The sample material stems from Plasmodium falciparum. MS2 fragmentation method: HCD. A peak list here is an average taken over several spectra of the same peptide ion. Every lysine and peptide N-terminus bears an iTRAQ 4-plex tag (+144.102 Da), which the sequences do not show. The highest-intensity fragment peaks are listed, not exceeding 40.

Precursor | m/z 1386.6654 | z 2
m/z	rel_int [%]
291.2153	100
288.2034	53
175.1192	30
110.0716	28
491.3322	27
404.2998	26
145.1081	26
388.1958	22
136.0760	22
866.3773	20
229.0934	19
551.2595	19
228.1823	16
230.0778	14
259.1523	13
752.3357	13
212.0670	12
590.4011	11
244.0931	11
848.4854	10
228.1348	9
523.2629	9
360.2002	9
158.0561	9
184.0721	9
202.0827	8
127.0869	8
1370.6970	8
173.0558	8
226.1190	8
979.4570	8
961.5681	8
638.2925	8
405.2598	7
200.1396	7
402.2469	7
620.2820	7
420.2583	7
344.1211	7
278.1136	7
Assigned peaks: {"291.2153": "y1 +K", "404.2998": "y2 +L", "491.3322": "y3 +S", "590.4011": "y4 +V", "848.4854": "y6 +EE", "961.5681": "y7 +I", "259.1523": "b1 +N", "388.1958": "b2 +E", "551.2595": "b3 +Y", "638.2925": "b4 +S", "752.3357": "b5 +N", "866.3773": "b6 +N", "979.4570": "b7 +I", "620.2820": "b4-H2O", "360.2002": "a2", "523.2629": "a3", "184.0721": "int(SN-H2O)", "200.1396": "int(NI-CO)", "202.0827": "int(SN)", "228.1348": "int(NI)", "229.0934": "int(NN)", "230.0778": "int(ND)", "344.1211": "int(NND)", "136.0760": "imm(Y)", "145.1081": "whole tag"}
Suggested sequence: NEYSNNINNNDM(+15.99)DIIEEVSLK
Reliability: 0.99
PTMs: oxidation on M12 | Chemical formula: C110[13C]6H186N30[15N]2O44S | Matched intensity: 66% | Cleavages seen: 13 of 20